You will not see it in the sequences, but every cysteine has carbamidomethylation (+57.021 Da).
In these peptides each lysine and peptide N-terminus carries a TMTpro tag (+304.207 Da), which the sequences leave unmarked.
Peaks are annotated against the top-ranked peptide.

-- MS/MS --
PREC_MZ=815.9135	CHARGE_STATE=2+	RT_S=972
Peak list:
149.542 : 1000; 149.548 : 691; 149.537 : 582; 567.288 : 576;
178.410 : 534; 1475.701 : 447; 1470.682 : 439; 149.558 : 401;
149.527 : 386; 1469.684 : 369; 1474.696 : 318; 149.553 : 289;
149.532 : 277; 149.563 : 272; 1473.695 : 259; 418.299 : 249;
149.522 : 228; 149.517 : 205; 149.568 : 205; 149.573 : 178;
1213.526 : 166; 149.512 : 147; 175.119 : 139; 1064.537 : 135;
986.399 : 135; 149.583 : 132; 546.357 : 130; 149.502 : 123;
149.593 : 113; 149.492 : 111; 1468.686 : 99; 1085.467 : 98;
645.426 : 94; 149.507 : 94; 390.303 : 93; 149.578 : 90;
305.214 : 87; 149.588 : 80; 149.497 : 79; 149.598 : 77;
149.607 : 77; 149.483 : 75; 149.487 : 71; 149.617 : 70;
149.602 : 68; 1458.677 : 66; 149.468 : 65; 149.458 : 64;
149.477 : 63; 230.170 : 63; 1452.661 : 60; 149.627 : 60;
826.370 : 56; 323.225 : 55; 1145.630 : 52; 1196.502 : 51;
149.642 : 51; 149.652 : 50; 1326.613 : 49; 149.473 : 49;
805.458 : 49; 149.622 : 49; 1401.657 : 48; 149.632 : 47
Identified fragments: 175.119 = y1, 567.288 = y5, 826.370 = y8, 986.399 = y9, 1085.467 = y10, 1213.526 = y11, 418.299 = b1, 546.357 = b2, 645.426 = b3, 805.458 = b4, 1064.537 = b7, 1196.502 = y11-NH3, 390.303 = a1, 305.214 = intact tag
Sequence: LQVCGSDGATYR
How sure: 99%
Mods: only the fixed ones | Formula: C62[13C]7H112N18[15N]2O23S | Monoisotopic mass: 1629.8105 Da | Error: +1.2 ppm | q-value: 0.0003 | Species: Homo sapiens | Stretches of unproven order: G5-D7, G8-Y11

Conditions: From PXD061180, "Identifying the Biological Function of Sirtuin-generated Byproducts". The sample material stems from Homo sapiens. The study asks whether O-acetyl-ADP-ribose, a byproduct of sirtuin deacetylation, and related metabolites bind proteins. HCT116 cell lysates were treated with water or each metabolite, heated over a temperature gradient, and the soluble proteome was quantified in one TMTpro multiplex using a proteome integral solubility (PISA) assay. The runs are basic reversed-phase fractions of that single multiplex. Recorded for this sample: strain: HCT116; material: cell lysate; extract: soluble fraction after 48-58 °C heat gradient; multiplexed treatments: water control, O-acetyl-ADP-ribose, ADP-ribose, nicotinamide, NAD, AMP (1 mM each). Digest: trypsin. Precursors were fragmented using HCD; instrument: Orbitrap Fusion Lumos.